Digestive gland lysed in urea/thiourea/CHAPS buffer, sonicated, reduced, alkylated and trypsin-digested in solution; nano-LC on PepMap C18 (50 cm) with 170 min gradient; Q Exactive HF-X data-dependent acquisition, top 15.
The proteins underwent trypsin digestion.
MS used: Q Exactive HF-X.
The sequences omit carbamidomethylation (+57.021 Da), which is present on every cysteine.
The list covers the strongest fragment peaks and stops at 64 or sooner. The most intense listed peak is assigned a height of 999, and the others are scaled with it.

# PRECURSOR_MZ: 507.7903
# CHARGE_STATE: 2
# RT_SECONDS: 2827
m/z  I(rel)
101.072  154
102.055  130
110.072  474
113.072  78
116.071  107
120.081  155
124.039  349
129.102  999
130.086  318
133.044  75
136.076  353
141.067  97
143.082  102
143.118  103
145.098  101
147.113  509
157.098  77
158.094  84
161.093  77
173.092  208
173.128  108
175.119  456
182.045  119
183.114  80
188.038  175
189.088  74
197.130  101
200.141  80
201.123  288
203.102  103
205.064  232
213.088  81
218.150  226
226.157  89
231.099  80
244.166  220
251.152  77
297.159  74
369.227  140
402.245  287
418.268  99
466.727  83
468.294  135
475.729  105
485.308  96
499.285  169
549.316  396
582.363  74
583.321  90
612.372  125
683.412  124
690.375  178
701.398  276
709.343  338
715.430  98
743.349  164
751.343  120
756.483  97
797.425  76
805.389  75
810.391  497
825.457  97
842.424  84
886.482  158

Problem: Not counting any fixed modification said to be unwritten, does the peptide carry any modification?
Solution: No, none to report.

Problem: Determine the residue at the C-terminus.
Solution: Lysine, symbol K.

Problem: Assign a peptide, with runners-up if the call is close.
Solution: KGQPWSLAK (0.99)

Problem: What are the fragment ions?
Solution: 101.072: imm(Q), 129.102: y1-H2O, 130.086: y1-NH3, 147.113: y1, 200.141: y2-H2O, 201.123: y2-NH3, 218.150: y2, 297.159: b3-NH3, 418.268: y4, 499.285: parent-NH3^2, 701.398: y6, 797.425: b7, 886.482: y8
Likely co-fragmented peptide: GM(+15.99)TCFGAVR/2 at m/z 507.73, with 175.119: y1, 205.064: b2, 402.245: y4, 549.316: y5, 709.343: y6, 810.391: y7